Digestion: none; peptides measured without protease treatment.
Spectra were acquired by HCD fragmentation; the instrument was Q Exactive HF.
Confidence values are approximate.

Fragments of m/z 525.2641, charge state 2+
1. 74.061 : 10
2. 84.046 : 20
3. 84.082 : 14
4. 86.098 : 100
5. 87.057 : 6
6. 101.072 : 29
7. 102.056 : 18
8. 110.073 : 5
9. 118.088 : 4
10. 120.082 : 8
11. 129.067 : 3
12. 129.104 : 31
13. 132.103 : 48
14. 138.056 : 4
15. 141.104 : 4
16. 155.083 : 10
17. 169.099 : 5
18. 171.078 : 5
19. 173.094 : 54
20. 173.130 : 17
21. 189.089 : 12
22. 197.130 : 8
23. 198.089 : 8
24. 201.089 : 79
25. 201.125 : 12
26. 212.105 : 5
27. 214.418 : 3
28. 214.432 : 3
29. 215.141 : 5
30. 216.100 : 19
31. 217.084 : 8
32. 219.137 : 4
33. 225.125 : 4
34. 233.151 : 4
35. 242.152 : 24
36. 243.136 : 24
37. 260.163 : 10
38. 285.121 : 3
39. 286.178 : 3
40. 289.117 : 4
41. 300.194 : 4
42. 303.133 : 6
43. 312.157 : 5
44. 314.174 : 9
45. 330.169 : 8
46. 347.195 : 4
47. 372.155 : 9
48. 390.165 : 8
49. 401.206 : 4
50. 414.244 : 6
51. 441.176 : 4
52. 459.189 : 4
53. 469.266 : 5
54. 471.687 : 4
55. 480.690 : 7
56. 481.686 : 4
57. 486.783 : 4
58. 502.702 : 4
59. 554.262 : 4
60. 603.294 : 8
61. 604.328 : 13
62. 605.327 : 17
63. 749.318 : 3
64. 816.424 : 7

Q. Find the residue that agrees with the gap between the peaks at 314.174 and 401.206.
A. gap=87.032; residue=serine (S); residue mass=87.032

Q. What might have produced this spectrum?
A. AEISSNTSQL, 0.99

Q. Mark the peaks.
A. 74.061 Imm-T; 84.046 Imm-E-H2O; 86.098 Imm-L/I; 87.057 Imm-N; 101.072 Imm-Q; 102.056 Imm-E; 132.103 y1; 171.078 internal TS-H2O; 173.094 a2; 173.130 internal IS-CO; 189.089 internal TS; 198.089 internal NT-H2O; 201.089 b2; 201.125 internal IS; 216.100 internal NT; 242.152 y2-H2O; 243.136 y2-NH3; 260.163 y2; 285.121 internal SNT-H2O; 286.178 a3; 289.117 internal SSN; 303.133 internal SNT; 314.174 b3; 330.169 y3-NH3; 347.195 y3; 390.165 internal SSNT; 401.206 b4

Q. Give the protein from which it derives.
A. HMG box transcription factor BBX (BBX, Q8WY36), residues 274 to 283.

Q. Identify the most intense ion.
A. The identity of the m/z 86.098 peak is Imm-L/I: the immonium ion of leucine or isoleucine.

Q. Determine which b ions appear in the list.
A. b2, b3 and b4.